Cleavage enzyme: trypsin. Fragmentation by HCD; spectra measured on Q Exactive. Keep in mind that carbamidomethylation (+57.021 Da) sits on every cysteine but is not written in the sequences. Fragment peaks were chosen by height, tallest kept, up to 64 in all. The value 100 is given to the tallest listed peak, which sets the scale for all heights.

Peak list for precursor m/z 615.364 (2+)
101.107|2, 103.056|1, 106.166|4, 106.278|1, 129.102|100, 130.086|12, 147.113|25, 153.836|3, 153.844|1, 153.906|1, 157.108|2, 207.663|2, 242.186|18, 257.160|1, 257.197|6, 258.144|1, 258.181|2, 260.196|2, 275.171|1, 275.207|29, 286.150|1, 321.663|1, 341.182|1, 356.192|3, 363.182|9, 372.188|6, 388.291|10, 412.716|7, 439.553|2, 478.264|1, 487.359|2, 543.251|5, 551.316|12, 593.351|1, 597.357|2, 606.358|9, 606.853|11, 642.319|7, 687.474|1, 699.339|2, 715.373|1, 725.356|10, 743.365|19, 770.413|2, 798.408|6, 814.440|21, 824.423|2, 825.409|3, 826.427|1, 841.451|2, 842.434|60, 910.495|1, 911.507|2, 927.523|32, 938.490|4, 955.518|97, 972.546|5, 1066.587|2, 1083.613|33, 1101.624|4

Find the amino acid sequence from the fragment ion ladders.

The precursor ion at m/z 615.364 carries charge 2+, so its neutral mass is 1228.713 Da.

y series from the C-terminal end, starting value H2O + H+ (19.018):
y1 147.113: +128.095 = K
y2 275.207: +128.094 = K
y3 388.291: +113.084 = L/I
y4 487.359: +99.068 = V
y6 687.474: +200.115 = a gap consistent with L/I + S, or T + V
Remaining mass between the last y ion and MH+: 542.25 = a stretch of undetermined residues

From the N-terminus, the b series, with one proton (1.007) as its origin:
b2 286.150: +285.143 = a gap consistent with E + R, or V + W
b4 543.251: +257.101 = a gap consistent with A + W, or C(+57.02) + P, or E + Q
b5 642.319: +99.068 = V
b6 743.365: +101.046 = T
b7 842.434: +99.069 = V
b8 955.518: +113.084 = L/I
b9 1083.613: +128.095 = K
End of the b ladder to MH+ - H2O: 128.10 = K

Reading, N- to C-terminus: [285.143 Da][257.101 Da]VTVLKK (unresolved stretches are given as masses). L is written for L/I.

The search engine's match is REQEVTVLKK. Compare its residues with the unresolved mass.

The gap of 285.143 is RE, calculated 285.144.
The gap of 257.101 is QE, calculated 257.101.
Calculated mass 1228.714 Da; observed 1228.713 Da.

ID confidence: confident
Fragment assignments: y1-18 = 129.102; b8 = 955.518; b7 = 842.434; b9 = 1083.613; a8 = 927.523; y2 = 275.207; y1 = 147.113; a7 = 814.440; b6 = 743.365; LK internal = 242.186; y1-17 = 130.086; precursor-17^2 = 606.853; b6-18 = 725.356; y3 = 388.291; b6-18^2 = 363.182; precursor-18^2 = 606.358; b5 = 642.319; b7-18^2 = 412.716; b6^2 = 372.188; y2-18 = 257.197; b4 = 543.251; b8-17 = 938.490; b7-17 = 825.409; y4 = 487.359; y2-17 = 258.181; b9-17 = 1066.587; imm. K = 101.107; b7-18 = 824.423; a6 = 715.373; y6 = 687.474; b5^2 = 321.663; b8^2 = 478.264; b2 = 286.150